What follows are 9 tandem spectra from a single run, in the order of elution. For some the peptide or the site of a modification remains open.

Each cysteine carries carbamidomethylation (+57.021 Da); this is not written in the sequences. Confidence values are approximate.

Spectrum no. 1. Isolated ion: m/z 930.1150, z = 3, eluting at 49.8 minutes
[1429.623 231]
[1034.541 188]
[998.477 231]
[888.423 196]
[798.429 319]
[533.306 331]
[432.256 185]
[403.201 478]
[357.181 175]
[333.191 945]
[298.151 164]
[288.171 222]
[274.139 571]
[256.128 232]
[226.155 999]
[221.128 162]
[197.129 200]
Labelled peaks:
333.191 y2
533.306 y4
798.429 y6
1034.541 y8
274.139 b3
256.128 b3-H2O
197.129 int(PV)
226.155 int(PK)
First choice: TATFMPKPVYGDNGSGMHVHQSIWK (possible, 60%)

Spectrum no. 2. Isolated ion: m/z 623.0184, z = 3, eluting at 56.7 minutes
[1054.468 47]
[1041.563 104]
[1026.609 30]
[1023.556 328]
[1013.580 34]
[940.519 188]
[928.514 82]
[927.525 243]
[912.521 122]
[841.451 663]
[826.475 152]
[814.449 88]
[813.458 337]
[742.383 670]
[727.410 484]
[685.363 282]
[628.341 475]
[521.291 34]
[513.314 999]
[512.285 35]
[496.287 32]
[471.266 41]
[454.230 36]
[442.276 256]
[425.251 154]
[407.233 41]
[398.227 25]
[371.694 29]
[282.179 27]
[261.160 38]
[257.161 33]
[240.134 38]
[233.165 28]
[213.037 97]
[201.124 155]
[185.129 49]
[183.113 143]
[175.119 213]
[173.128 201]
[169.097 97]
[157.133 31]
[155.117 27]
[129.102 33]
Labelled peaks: none
First choice: no peptide assigned

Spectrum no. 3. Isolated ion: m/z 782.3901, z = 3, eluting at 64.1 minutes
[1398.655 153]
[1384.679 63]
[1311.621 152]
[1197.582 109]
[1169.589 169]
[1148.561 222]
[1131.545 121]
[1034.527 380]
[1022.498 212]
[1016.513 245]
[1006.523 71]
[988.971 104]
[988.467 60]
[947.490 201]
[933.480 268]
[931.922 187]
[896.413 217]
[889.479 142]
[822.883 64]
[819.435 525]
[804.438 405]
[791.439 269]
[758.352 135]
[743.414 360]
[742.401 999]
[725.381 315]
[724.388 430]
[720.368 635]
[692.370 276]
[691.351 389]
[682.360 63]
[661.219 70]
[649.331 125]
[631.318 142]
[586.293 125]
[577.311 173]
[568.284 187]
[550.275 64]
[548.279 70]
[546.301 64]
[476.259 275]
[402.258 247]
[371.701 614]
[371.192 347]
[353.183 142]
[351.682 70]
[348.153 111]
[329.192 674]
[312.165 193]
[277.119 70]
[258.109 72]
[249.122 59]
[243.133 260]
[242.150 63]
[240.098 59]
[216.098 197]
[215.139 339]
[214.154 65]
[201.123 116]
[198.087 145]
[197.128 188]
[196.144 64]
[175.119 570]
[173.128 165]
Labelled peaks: none
First choice: unknown

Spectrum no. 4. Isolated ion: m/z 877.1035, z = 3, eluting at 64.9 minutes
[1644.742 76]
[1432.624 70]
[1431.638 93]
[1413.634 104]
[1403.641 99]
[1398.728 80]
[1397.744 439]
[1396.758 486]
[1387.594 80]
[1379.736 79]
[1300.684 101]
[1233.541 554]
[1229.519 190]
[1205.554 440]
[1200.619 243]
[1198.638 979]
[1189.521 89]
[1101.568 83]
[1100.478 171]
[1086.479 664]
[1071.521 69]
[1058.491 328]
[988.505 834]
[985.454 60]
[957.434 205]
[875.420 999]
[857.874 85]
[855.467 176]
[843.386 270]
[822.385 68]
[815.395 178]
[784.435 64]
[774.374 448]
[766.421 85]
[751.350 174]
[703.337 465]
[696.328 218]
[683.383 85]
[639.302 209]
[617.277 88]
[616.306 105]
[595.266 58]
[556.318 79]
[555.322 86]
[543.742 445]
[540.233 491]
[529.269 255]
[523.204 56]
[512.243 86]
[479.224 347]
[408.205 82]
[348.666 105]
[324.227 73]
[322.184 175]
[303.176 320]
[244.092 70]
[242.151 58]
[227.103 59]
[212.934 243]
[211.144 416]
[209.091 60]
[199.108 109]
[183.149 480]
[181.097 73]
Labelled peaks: none
First choice: no peptide assigned

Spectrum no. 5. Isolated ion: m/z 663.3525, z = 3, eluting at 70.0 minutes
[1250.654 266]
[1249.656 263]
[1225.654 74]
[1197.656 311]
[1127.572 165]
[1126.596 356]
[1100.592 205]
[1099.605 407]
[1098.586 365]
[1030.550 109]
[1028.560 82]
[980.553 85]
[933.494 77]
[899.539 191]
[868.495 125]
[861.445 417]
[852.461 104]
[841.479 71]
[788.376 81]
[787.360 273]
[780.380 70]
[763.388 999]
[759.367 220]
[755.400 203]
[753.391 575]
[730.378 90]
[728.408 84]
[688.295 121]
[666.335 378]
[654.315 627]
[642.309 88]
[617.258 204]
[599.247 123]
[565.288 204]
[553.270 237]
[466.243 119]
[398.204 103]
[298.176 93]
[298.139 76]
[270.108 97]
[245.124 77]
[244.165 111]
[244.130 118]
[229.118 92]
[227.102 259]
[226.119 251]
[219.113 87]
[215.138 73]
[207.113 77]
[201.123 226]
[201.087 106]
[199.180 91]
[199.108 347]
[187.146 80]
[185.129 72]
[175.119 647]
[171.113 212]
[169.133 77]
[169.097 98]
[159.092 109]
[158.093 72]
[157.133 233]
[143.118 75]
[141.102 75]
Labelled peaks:
175.119 y1
565.288 y4
666.335 y5
763.388 y6
933.494 y8
1030.550 y9
229.118 b2
861.445 b7
1126.596 b10
1225.654 b11
158.093 y1-NH3
201.123 a2
1098.586 a10
1197.656 a11
298.176 int(VPT)
159.092 imm. W
First choice: VEYVRAE(me)PPAVPTGFWR (possible, 45%); alternatively VEYVR(me)AEPPAVPTGFWR (possible, 40%)
The peaks do not settle the modification site.
Protein: Isoquinoline 1-oxidoreductase, beta subunit (SAMN04488557_1031, A0A1I7N1L7)
Position in protein: 492-508

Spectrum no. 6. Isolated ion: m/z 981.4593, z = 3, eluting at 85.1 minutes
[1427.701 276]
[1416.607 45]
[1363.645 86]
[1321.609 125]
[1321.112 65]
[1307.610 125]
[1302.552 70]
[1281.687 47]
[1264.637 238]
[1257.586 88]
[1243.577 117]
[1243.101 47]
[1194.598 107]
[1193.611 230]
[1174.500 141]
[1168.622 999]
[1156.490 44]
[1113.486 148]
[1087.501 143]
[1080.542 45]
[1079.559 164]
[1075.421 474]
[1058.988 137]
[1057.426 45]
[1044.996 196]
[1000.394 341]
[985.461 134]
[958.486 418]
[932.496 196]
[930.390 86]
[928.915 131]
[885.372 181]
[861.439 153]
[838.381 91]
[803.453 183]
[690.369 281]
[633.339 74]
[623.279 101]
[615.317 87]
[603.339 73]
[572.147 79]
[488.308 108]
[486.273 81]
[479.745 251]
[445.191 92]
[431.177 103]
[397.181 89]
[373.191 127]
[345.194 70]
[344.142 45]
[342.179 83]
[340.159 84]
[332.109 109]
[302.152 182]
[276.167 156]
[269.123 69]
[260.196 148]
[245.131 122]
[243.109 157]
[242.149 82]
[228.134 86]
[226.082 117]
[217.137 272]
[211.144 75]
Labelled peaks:
260.196 y2
488.308 y4
603.339 y5
690.369 y6
803.453 y7
932.496 y8
1079.559 y9
1193.611 y10
1264.637 y11
245.131 b2
217.137 a2
332.109 int(SDE)
431.177 int(SDEV)
445.191 int(EISD)
First choice: MLAALEDDDDVQN(deam)VFANFEISDEVLK at M+1 (likely, 70%); alternatively MLAALEDDDDVQ(deam)NVFANFEISDEVLK at M+1 (unlikely, 15%)

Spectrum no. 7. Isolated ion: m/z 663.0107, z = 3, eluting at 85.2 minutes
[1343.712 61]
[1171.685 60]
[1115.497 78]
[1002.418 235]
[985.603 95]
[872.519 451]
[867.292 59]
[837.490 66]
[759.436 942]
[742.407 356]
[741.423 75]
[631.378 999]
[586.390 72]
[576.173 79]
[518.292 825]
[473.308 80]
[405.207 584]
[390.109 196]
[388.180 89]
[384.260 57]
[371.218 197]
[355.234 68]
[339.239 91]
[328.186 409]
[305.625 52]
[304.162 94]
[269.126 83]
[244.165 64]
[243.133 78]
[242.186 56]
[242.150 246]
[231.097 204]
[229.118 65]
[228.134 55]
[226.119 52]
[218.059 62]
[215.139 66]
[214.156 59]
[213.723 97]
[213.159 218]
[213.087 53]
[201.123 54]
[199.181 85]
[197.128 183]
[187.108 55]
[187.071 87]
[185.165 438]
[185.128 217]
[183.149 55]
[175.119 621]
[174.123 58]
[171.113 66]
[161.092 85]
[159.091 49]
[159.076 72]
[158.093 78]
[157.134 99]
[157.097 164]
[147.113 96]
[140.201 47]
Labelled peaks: none
First choice: not identified

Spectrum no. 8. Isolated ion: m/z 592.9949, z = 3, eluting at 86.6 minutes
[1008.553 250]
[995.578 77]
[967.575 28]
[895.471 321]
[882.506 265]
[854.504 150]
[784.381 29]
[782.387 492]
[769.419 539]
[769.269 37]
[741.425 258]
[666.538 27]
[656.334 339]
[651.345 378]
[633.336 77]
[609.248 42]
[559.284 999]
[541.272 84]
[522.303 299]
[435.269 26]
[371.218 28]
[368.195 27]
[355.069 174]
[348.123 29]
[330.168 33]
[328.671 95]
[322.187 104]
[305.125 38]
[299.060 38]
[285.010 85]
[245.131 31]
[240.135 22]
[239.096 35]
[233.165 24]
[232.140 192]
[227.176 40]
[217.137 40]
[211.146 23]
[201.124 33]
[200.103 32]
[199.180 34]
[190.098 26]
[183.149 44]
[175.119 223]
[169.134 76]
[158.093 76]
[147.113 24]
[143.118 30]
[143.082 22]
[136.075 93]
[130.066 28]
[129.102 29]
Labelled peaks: none
First choice: none found

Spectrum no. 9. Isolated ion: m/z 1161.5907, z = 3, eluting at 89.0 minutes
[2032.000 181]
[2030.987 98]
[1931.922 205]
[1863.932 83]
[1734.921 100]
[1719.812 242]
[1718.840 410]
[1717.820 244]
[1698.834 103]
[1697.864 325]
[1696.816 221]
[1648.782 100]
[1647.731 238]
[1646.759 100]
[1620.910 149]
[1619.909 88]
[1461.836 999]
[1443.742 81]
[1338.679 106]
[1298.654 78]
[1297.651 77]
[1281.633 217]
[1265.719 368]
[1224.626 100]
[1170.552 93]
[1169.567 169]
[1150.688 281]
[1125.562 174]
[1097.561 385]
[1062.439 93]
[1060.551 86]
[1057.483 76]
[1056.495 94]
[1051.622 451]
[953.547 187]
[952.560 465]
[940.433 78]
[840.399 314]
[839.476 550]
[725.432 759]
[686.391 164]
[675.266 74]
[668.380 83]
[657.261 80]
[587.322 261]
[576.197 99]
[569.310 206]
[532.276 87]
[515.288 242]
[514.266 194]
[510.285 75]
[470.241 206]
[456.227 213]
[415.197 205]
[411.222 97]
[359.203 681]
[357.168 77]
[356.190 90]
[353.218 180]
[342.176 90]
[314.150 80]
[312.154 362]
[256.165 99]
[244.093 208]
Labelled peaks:
359.203 y3
515.288 y5
725.432 y7
839.476 y8
952.560 y9
1051.622 y10
1150.688 y11
1265.719 y12
1461.836 y14
1619.909 y16
1734.921 y17
256.165 b3
587.322 b6
686.391 b7
342.176 y3-NH3
1297.651 y24-H2O^2+
456.227 b5-H2O
569.310 b6-H2O
668.380 b7-H2O
312.154 int(PVD)
411.222 int(PVDV)
576.197 int(PSEDM(ox))
1620.910 y16 isotope
First choice: GVVSMIVPSEDM(ox)PFLEDGTPVDVVLNPLGVPSR at M+1 (likely, 70%); alternatively GVVSMIVP(ox)SEDMPFLEDGTPVDVVLNPLGVPSR at M+1 (unlikely, 15%); alternatively GVVSMIVPSEDMP(ox)FLEDGTPVDVVLNPLGVPSR at M+1 (unlikely, 5%)
The peaks do not settle the modification site.

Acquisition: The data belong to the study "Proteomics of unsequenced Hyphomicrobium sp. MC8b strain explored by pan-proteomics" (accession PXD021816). The analysed material came from Hyphomicrobium sp. MC8b. Sample conditions: strain: MC8b; material: cells; medium: mineral minimal medium; time: exponential phase; genome: PRJEB40967. Proteolysis was carried out with trypsin. Mass spectrometer: Q Exactive HF.